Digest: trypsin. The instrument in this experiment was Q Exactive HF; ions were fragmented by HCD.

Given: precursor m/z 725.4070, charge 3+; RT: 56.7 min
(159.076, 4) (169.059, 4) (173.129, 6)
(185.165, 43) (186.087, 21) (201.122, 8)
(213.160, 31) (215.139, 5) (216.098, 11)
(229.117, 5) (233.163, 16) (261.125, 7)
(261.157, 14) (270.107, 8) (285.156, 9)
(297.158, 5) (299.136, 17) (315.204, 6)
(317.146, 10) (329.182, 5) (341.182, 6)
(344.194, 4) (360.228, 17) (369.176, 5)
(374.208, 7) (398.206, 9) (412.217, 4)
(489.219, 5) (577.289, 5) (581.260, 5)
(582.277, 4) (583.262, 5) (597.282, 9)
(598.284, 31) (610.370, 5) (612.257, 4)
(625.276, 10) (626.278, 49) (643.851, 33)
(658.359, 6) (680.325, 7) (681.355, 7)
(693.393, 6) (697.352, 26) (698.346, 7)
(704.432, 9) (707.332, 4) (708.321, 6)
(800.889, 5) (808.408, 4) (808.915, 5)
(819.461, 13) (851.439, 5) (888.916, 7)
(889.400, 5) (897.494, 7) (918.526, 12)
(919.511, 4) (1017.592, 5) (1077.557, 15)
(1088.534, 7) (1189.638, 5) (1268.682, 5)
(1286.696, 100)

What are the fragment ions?
- 1286.70: y12
- 185.17: a2
- 643.85: y12^2
- 213.16: b2
- 360.23: b3
- 299.14: internal TNT-H2O
- 819.46: y7
- 918.53: y8
- 317.15: internal TNT
- 704.43: y6
- 270.11: internal PGD
- 693.39: y13^2
- 369.18: internal VPGD
- 1017.59: y9
- 1268.68: y12-H2O
- 1189.64: y11
- 329.18: internal LTN
- 412.22: internal NTVP

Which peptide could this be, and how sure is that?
{"VIFLTNTVPGDVVDVQTTKK": "99%"}

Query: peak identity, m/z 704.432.
You are looking at y6 at m/z 704.432, which corresponds to the last 6 residues (VQTTKK), charge 1+.

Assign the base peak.
The ion at m/z 1286.696 is y12, corresponding to the last 12 residues (PGDVVDVQTTKK), charge 1+.